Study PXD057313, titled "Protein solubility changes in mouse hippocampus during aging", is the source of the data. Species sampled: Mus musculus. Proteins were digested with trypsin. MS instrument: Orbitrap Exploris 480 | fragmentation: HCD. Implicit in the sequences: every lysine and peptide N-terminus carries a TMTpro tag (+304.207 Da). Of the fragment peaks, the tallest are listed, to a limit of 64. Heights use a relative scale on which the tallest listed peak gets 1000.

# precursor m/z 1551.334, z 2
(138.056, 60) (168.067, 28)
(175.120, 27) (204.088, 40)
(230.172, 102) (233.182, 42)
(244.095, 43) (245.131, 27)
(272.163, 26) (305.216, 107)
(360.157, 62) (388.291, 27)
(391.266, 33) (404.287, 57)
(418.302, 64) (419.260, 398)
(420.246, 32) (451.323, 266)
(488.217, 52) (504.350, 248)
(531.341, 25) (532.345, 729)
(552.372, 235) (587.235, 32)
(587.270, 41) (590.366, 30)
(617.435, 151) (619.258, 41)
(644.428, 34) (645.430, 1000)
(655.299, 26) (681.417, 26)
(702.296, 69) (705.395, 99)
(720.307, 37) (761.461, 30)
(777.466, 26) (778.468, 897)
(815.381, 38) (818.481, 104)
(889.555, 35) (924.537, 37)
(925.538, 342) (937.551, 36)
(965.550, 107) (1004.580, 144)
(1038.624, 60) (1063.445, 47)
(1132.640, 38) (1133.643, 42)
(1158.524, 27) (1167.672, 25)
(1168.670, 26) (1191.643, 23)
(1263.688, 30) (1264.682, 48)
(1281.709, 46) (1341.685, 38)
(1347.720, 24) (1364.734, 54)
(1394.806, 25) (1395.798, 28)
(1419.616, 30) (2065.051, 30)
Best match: NIIPFDQMTIDDLNEIFPETK (secure)
Formula: C128[13C]14H223N27[15N]4O43S
Share of listed intensity explained: 78%
Backbone bonds with an ion: 17 of 20
Organism: Mus musculus
Precursor neutral mass: 3100.653 Da
Order taken from the database: P4-F5, I10-D12
Annotation:
mz,ion
244.095,int. DQ
245.131,int. PF
305.216,intact tag
360.157,int. PFD
391.266,a1
419.260,b1
451.323,y1
488.217,int. PFDQ
504.350,a2
532.345,b2
552.372,y2
617.435,a3
619.258,int. PFDQM
645.430,b3
681.417,y3
720.307,int. PFDQMT
778.468,y4
889.555,b5
925.538,y5
1004.580,b6
1038.624,y6
1132.640,b7
1133.643,b7 M+1
1167.672,y7
1168.670,y7 M+1
1263.688,b8
1264.682,y8-NH3
1281.709,y8
1364.734,b9
1394.806,y9
1395.798,y9 M+1